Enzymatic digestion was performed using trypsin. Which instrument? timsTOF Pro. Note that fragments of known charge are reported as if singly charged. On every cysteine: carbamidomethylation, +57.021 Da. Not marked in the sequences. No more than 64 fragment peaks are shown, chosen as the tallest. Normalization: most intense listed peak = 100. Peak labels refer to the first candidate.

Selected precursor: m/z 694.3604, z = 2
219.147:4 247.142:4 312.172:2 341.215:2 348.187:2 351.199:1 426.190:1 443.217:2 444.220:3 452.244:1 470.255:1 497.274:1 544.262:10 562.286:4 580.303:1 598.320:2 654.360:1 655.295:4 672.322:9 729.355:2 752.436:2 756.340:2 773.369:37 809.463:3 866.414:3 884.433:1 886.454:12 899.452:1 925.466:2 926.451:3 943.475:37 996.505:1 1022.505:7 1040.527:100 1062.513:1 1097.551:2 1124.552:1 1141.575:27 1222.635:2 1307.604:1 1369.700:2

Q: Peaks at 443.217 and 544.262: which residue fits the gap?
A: It works out to 101.045, which fits threonine (T) (residue mass 101.048).

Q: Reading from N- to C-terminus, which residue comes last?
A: Arginine, i.e. R.

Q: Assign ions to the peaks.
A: 443.217 is y3 +MHR; 544.262 is y4 +T; 672.322 is y5 +Q; 773.369 is y6 +T; 886.454 is y7 +L; 943.475 is y8 +G; 1040.527 is y9 +P; 1141.575 is y10 +T; 247.142 is b2 +FV; 348.187 is b3 +T; 426.190 is y3-NH3; 655.295 is y5-NH3; 756.340 is y6-NH3; 925.466 is y8-H2O; 926.451 is y8-NH3; 1124.552 is y10-NH3; 562.286 is y10-H2O 2+; 1222.635 is y11-H2O; 219.147 is a2; 598.320 is PGLTQT internal

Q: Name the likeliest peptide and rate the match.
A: FVTPGLTQTMHR, probability 0.99

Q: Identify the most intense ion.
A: mz=1040.527; ion=y9; description=the last 9 residues (PGLTQTMHR), charge 1+